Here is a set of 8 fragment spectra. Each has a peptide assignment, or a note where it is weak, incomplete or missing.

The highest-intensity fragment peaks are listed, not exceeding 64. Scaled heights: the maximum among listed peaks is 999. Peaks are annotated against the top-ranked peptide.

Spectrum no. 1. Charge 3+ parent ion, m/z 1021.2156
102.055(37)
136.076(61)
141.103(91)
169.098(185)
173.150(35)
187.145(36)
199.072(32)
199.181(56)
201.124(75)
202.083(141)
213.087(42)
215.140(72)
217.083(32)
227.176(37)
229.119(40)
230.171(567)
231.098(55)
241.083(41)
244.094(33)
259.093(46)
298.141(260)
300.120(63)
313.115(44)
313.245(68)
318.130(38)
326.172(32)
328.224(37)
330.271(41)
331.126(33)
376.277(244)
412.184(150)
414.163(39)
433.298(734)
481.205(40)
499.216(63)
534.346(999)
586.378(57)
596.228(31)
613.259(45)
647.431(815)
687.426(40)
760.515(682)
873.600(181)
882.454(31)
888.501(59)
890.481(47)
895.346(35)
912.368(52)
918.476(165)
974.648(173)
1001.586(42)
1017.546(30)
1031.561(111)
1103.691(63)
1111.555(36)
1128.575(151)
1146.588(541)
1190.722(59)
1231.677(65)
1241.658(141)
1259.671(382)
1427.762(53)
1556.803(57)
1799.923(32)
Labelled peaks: y1 +K(tmt) = 376.277, y2 +G = 433.298, y3 +T = 534.346, y4 +I = 647.431, y5 +I = 760.515, y6 +I = 873.600, y7 +T = 974.648, y8 +E = 1103.691, y9 +S = 1190.722, b2 +EE = 259.093, b6 = 918.476, b7 +I = 1031.561, b8 +D = 1146.588, b9 +L = 1259.671, b11 +PA = 1427.762, b12 +E = 1556.803, b2-H2O = 241.083, b8-H2O = 1128.575, b9-H2O = 1241.658, a1 = 102.055, a2 = 231.098, a3 = 318.130, a6 = 890.481, a9 = 1231.677, int. PA-CO = 141.103, int. PA = 169.098, int. TI-CO = 187.145, int. ES-H2O = 199.072, int. II-CO = 199.181, int. ID-CO = 201.124, int. SN = 202.083, int. TI = 215.140, int. ES = 217.083, int. II = 227.176, int. ID = 229.119, int. EN = 244.094, int. PAE = 298.141, int. ESN-H2O = 313.115, int. DLP = 326.172, int. TII = 328.224, int. ESN = 331.126, int. PAEN = 412.184, int. PAENS = 499.216, int. K(tmt)ID = 586.378, int. PAENSN = 613.259, int. TK(tmt)ID = 687.426, intact tag = 230.171
Hits:
#1 EESNTK(tmt)IDLPAENSNSETIIITGK(tmt), probability 99%
Modifications: a TMT 6/10/11-plex tag on K6 and a TMT 6/10/11-plex tag on K24
Calculated mass: 3060.6232 Da
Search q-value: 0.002
Organism: Homo sapiens
Neutral mass: 3060.625 Da

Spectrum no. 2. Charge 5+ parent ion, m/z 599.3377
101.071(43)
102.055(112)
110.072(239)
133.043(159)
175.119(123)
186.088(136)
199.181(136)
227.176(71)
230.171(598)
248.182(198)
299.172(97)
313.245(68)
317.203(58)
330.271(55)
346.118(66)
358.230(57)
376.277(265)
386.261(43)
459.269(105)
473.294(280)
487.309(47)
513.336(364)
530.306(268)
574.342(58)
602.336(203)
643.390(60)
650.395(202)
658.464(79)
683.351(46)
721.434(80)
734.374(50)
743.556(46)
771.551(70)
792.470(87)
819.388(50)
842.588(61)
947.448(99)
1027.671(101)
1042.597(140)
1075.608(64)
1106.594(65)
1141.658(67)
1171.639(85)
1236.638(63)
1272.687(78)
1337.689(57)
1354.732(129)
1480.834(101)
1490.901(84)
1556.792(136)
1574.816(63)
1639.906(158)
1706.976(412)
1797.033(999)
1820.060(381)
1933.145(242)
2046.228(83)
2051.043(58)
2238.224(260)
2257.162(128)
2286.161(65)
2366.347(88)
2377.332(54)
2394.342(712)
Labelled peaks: y1 +K(tmt) = 376.277, y2 +H = 513.336, y3 +H = 650.395, y4 +A = 721.434, y5 +A = 792.470, y9 = 1490.901, y11 +SE = 1706.976, y12 +I = 1820.060, y13 +L = 1933.145, y14 +L = 2046.228, b2 +DK(tmt) = 473.294, b3 +E = 602.336, b5 +C(cam)G = 819.388, b6 +Q = 947.448, a3 = 574.342, int. GQL = 299.172, int. C(cam)GQ = 346.118, imm(Q) = 101.071, imm(E) = 102.055, imm(H) = 110.072, imm(C(cam)) = 133.043, intact tag = 230.171
Hits:
#1 DK(tmt)EC(cam)GQLLISENQK(tmt)VAAHHK(tmt), probability 99%
Modifications: a TMT 6/10/11-plex tag on K2, carbamidomethylation on C4, a TMT 6/10/11-plex tag on K14 and a TMT 6/10/11-plex tag on K20
Calculated mass: 2991.6533 Da
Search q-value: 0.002
Organism: Homo sapiens
Neutral mass: 2991.652 Da

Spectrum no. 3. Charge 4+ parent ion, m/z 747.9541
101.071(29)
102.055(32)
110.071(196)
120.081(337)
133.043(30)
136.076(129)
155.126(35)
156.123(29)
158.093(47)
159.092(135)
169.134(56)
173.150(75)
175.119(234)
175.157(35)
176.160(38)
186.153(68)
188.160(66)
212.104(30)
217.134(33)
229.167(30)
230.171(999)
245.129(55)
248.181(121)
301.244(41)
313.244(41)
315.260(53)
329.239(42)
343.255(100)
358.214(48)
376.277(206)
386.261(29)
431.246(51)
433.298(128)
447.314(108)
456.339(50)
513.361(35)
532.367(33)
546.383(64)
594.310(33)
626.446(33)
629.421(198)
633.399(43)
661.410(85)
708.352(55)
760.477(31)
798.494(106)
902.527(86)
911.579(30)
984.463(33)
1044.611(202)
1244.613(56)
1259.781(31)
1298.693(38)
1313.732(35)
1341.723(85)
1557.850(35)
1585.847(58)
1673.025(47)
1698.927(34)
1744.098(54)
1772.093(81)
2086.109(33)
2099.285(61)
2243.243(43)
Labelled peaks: y1 +K(tmt) = 376.277, y2 +A = 447.314, y3 +V = 546.383, y4 +D = 661.410, y5 +V = 760.477, b1 +(tmt)-V = 329.239, b6 = 1044.611, b10 = 1673.025, b11 +V = 1772.093, b5-H2O = 911.579, a1 = 301.244, a11 = 1744.098, imm(E) = 102.055, intact tag = 230.171
Hits:
#1 (tmt)-VEGK(tmt)GN(deam)GIK(tmt)TVIVNMVDVAK(tmt), probability 85%
Modifications: a TMT 6/10/11-plex tag on the N-terminus, a TMT 6/10/11-plex tag on K4, deamidation on N6, a TMT 6/10/11-plex tag on K9 and a TMT 6/10/11-plex tag on K20
Calculated mass: 2987.7865 Da
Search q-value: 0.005
Organism: Homo sapiens
Neutral mass: 2987.787 Da

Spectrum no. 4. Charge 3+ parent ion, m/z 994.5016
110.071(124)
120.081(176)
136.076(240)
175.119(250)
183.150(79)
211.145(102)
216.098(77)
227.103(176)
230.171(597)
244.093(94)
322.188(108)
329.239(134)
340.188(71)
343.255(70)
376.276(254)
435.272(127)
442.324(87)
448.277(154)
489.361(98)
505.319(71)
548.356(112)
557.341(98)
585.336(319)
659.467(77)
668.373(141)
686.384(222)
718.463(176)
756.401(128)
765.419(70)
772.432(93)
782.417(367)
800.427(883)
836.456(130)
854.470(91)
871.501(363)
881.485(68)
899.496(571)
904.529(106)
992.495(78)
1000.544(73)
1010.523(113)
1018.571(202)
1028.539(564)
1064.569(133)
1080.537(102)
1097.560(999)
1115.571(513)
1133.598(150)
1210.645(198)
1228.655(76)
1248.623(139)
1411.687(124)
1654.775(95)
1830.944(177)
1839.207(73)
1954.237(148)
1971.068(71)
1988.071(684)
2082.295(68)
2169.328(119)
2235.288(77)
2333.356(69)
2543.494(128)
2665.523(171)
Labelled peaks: y1 +R = 175.119, y2 +F = 322.188, y3 +L = 435.272, y4 +I = 548.356, y6 +GI = 718.463, y8 +GE = 904.529, y9 +N = 1018.571, y10 +D = 1133.598, y11 +D = 1248.623, y12 +Y = 1411.687, y14 +NE = 1654.775, b2 +(tmt)-FA = 448.277, b3 +H = 585.336, b4 +T = 686.384, b5 +N = 800.427, b6 +V = 899.496, b7 +E = 1028.539, b8 +S = 1115.571, b9 +L = 1228.655, b4-H2O = 668.373, b5-H2O = 782.417, b6-H2O = 881.485, b7-H2O = 1010.523, b8-H2O = 1097.560, b9-H2O = 1210.645, a3 = 557.341, a5 = 772.432, a6 = 871.501, a7 = 1000.544, int. TN = 216.098, int. NE = 244.093, imm(H) = 110.071, imm(F) = 120.081, imm(Y) = 136.076, intact tag = 230.171
Hits:
#1 (tmt)-FAHTNVESLVNEYDDNGEGIILFR, probability 99%
Modifications: a TMT 6/10/11-plex tag on the N-terminus
Calculated mass: 2980.4770 Da
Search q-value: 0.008
Organism: Homo sapiens
Neutral mass: 2980.483 Da

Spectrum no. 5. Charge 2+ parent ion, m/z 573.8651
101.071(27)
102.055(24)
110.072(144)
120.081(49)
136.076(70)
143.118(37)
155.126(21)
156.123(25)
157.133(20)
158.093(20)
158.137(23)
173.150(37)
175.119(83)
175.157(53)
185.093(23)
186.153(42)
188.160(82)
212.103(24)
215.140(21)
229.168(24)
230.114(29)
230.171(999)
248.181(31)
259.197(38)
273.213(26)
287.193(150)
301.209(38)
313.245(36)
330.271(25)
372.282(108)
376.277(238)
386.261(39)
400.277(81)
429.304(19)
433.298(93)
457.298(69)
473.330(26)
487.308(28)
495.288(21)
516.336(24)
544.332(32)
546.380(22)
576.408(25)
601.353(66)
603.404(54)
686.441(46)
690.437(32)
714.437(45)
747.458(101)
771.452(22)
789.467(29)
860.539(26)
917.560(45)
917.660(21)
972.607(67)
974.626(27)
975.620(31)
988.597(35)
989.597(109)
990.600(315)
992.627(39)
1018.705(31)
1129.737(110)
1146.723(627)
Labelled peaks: y1 +K(tmt) = 376.277, y2 +G = 433.298, y3 +L = 546.380, y4 +G = 603.404, y6 +GE = 789.467, b3 +K(tmt)GE = 544.332, b4 +G = 601.353, b5 +L = 714.437, b6 +G = 771.452, a1 = 330.271, a3 = 516.336, a5 = 686.441, parent = 1146.723, imm(E) = 102.055, intact tag = 230.171
Hits:
#1 K(tmt)GEGLGK(tmt), probability 50%
#2 (tmt)-KGEGLGK(tmt), probability 25%
Neutral mass: 1145.716 Da

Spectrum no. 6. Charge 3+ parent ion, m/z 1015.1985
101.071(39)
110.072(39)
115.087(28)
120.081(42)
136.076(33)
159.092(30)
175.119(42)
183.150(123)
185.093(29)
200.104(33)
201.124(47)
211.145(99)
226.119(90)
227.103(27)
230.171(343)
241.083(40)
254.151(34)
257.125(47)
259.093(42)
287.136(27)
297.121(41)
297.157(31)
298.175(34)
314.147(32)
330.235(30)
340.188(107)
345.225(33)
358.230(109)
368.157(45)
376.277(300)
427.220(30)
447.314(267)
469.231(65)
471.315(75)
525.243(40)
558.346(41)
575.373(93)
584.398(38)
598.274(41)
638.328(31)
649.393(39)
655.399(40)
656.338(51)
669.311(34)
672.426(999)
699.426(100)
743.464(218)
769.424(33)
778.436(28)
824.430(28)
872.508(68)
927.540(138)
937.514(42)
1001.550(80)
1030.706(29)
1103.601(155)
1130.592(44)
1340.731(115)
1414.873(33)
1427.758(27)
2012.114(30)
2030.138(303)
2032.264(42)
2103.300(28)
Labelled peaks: y1 +K(tmt) = 376.277, y2 +A = 447.314, y3 +Q = 575.373, y4 +P = 672.426, y5 +A = 743.464, y6 +E = 872.508, y7 +E = 1001.550, y8 +E = 1130.592, y10 +PL = 1340.731, y11 +S = 1427.758, b2 +LS = 201.124, b7 = 656.338, b8 +I = 769.424, y3-NH3 = 558.346, y4-NH3 = 655.399, b3-H2O = 254.151, b7-H2O = 638.328, b10-H2O = 937.514, int. PL-CO = 183.150, int. SP = 185.093, int. AQ = 200.104, int. PL = 211.145, int. PQ = 226.119, int. EE-H2O = 241.083, int. AQG = 257.125, int. EE = 259.093, int. SAQ = 287.136, int. APQ = 297.157, int. SPL = 298.175, int. QGQ = 314.147, int. PLE = 340.188, int. SPLE = 427.220, int. PLEE = 469.231, int. PLEEE = 598.274, int. PLEEEA = 669.311, imm(Q) = 101.071, intact tag = 230.171
Hits:
#1 LSAQGQAISVVGSLSSMSPLEEEAPQAK(tmt), probability 90%
Modifications: a TMT 6/10/11-plex tag on K28
Calculated mass: 3042.5746 Da
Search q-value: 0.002
Organism: Homo sapiens
Neutral mass: 3042.574 Da

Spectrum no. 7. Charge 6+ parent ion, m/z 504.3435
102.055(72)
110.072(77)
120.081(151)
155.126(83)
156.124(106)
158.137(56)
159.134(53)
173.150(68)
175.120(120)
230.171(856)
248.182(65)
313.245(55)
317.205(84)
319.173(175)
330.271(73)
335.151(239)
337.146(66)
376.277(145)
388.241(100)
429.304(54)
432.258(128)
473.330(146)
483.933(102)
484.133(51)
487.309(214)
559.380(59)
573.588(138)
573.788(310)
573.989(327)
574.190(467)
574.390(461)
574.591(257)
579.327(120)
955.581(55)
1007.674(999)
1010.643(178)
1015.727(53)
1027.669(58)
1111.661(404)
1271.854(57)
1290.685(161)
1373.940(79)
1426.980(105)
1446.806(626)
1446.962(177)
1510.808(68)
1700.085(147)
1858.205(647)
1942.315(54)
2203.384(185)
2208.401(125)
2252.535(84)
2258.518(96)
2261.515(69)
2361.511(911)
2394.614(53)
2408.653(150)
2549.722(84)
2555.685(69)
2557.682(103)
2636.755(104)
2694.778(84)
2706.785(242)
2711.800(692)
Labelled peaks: y1 +K(tmt) = 376.277, y2 +P = 473.330, y7 = 1426.980, y12 = 2408.653, parent+++ = 1007.674, intact tag = 230.171
Hits:
#1 SPAK(tmt)PK(tmt)AVK(tmt)PK(tmt)AAK(tmt)PK(tmt), probability 60%
Neutral mass: 3020.017 Da

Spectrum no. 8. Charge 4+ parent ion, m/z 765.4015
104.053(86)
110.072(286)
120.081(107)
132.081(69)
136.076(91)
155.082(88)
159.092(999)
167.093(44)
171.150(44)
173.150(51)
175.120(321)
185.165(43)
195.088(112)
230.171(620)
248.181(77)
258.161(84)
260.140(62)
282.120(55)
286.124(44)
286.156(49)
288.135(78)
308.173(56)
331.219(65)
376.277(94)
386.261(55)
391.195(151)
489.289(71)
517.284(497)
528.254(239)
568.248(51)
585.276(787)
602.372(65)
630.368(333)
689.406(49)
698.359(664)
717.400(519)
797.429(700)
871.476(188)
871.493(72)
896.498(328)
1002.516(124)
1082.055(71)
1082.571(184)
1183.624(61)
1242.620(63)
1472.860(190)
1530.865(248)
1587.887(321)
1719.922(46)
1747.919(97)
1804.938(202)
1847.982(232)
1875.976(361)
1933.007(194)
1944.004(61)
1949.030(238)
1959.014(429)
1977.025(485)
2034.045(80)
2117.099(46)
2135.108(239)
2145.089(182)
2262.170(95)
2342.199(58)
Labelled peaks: y1 +R = 175.120, y3 +SE = 391.195, y4 +H = 528.254, y5 +G = 585.276, y6 +L = 698.359, y7 +V = 797.429, y8 +V = 896.498, y9 +W = 1082.571, y10 +T = 1183.624, y15 = 1944.004, y19 = 2342.199, b1 +(tmt)-T = 331.219, b3 +GE = 517.284, b4 +I = 630.368, b5 +S = 717.400, b7 +PG = 871.476, b8 +M = 1002.516, b10 +IK(tmt) = 1472.860, b11 +D = 1587.887, b12 +C(cam) = 1747.919, b13 +G = 1804.938, b14 +A = 1875.976, b15 +T = 1977.025, b16++ +W = 1082.055, b17 +V = 2262.170, y5-NH3 = 568.248, b15-H2O = 1959.014, b16-H2O = 2145.089, a3 = 489.289, a4 = 602.372, a5 = 689.406, a12 = 1719.922, a14 = 1847.982, a15 = 1949.030, int. PG = 155.082, int. GH-CO = 167.093, int. GH = 195.088, int. WV-CO = 258.161, int. TW-CO = 260.140, int. GHS = 282.120, int. PGM = 286.124, int. WV = 286.156, int. TW = 288.135, int. LGH = 308.173, int. PGMIK(tmt)D = 871.493, imm(M) = 104.053, imm(H) = 110.072, imm(W) = 159.092, intact tag = 230.171
Hits:
#1 (tmt)-TGEISPGMIK(tmt)DC(cam)GATWVVLGHSER, probability 99%
Modifications: a TMT 6/10/11-plex tag on the N-terminus, a TMT 6/10/11-plex tag on K10 and carbamidomethylation on C12
Calculated mass: 3057.5782 Da
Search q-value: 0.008
Organism: Homo sapiens
Neutral mass: 3057.577 Da

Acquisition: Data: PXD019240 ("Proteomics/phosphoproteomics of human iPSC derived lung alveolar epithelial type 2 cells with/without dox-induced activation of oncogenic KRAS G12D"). Sample species: Homo sapiens. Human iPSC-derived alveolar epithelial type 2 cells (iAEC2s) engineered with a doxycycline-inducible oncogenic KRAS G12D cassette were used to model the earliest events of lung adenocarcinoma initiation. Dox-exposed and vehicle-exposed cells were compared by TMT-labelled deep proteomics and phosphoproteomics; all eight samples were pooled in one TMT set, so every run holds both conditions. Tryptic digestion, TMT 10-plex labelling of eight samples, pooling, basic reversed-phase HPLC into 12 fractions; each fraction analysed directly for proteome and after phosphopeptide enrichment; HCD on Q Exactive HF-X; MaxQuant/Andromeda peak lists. The digestion used trypsin. Acquired on Q Exactive HF-X. Fragments with a clear isotope pattern were recalculated as singly charged ions.